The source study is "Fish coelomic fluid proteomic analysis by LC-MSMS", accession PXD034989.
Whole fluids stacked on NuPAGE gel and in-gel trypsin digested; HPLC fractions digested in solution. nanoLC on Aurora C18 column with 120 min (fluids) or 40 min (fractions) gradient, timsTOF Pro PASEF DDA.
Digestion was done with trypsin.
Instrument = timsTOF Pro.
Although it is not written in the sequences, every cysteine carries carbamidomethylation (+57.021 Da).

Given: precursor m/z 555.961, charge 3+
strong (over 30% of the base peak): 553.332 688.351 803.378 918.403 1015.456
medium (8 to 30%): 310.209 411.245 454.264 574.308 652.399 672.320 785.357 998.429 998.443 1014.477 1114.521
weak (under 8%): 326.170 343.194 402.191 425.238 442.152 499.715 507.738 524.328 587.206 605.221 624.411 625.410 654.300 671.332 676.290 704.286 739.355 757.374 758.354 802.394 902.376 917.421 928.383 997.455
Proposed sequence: KDPIVVPDNNYVHR
Confidence: high
Monoisotopic mass: 1664.8635 Da
Residues whose order the peaks leave open: K1-I4, V12-R14
Marked peaks:
688.351  y5
553.332  b5
652.399  b6
574.308  y4
411.245  y3
310.209  internal PIV
454.264  b4
1014.477  y8
507.738  y8^2
326.170  internal DPI
997.455  y8-NH3
917.421  y7
425.238  internal DPIV
802.394  y6
624.411  a6